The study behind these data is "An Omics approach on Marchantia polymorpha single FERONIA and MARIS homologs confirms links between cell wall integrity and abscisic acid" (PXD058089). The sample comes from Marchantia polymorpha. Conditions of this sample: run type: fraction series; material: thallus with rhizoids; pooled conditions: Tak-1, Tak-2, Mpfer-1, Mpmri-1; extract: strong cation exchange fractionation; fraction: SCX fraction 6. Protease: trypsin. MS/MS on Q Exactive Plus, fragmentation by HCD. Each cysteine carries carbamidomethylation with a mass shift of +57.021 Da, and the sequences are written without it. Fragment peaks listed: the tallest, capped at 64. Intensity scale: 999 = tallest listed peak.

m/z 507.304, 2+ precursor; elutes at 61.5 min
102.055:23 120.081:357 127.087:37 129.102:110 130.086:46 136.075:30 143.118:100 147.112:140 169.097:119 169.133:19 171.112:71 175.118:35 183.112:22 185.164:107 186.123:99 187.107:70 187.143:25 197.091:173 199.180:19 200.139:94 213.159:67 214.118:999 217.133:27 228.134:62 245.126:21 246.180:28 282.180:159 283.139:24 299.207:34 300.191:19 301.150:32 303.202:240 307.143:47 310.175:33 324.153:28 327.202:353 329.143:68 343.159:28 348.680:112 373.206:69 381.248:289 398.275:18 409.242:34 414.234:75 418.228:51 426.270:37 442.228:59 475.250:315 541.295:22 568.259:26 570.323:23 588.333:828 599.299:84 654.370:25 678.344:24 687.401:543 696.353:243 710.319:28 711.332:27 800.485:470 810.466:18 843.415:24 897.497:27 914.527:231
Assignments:
147.112,y1
246.180,y2
303.202,y3
418.228,y4
475.250,y5
588.333,y6
687.401,y7
800.485,y8
914.527,y9
214.118,b2
327.202,b3
426.270,b4
129.102,y1-18
130.086,y1-17
570.323,y6-18
897.497,y9-17
197.091,b2-17
310.175,b3-17
409.242,b4-17
186.123,a2
299.207,a3
398.275,a4
143.118,internal IG-28
171.112,internal IG
185.164,internal LV-28
200.139,internal NL-28
213.159,internal LV
228.134,internal NL
329.143,internal GDGV
343.159,internal IGDG
Assignment: VNLVIGDGVK
Assignment confidence: 99%
Modified residues: none | Formula: C45H80N12O14 | Intensity explained: 71% | Backbone bonds with an ion: 9 of 9 | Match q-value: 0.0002 | Measured neutral mass: 1012.593 Da | Residues the ladder does not order: none